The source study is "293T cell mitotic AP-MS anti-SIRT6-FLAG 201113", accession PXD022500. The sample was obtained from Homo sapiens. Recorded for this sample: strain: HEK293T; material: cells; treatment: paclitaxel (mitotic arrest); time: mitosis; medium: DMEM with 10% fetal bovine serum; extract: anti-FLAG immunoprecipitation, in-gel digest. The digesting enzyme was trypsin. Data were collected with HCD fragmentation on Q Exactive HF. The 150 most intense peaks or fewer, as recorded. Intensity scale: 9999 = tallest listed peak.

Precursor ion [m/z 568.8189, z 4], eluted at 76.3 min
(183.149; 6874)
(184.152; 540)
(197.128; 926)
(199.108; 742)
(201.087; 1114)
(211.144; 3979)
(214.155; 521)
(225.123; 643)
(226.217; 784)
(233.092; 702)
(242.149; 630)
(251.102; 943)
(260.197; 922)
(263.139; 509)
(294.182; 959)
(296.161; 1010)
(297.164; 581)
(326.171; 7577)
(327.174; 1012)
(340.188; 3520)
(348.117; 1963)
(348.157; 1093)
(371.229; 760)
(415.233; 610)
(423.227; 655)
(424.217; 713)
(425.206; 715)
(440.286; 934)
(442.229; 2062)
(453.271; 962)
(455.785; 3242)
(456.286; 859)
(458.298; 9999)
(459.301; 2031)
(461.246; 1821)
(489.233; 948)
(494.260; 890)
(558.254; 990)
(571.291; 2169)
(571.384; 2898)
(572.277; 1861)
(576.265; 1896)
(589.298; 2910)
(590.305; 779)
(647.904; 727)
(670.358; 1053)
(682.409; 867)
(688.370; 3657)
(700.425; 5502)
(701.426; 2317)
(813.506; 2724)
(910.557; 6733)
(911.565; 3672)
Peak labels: y2 +IK (260.197), y4 +PT (458.298), y5 +I (571.384), y6 +E (700.425), y7 +I (813.506), y8 +P (910.557), y8 2+ (455.785), b2 +QL (242.149), b4 +AE (442.229), b5 +F (589.298), b6 +V (688.370), y4-H2O (440.286), y6-H2O (682.409), b2-NH3 (225.123), b3-NH3 (296.161), b4-H2O (424.217), b4-NH3 (425.206), b5-H2O (571.291), b5-NH3 (572.277), b6-H2O (670.358), a2 (214.155), PL-CO internal (183.149), VP internal (197.128), PT internal (199.108), AE internal (201.087), PL internal (211.144), YS-H2O internal (233.092), YS internal (251.102), PLD internal (326.171), PIE internal (340.188), AEF internal (348.157), PIEI internal (453.271), PLDY internal (489.233), PLDYS internal (576.265), PL-CO internal isotope (184.152), PLD internal isotope (327.174), y8 2+ isotope (456.286), y4 isotope (459.301), b5 isotope (590.305), y6 isotope (701.426), y8 isotope (911.565)
Matches:
1) QLAEFVPLDYSVPIEIPTIK (99%)
Mods: none
Calculated mass: 2271.2402 Da
Precursor mass error: +2.8 ppm
Explained intensity: 89%
Protein's organism: Homo sapiens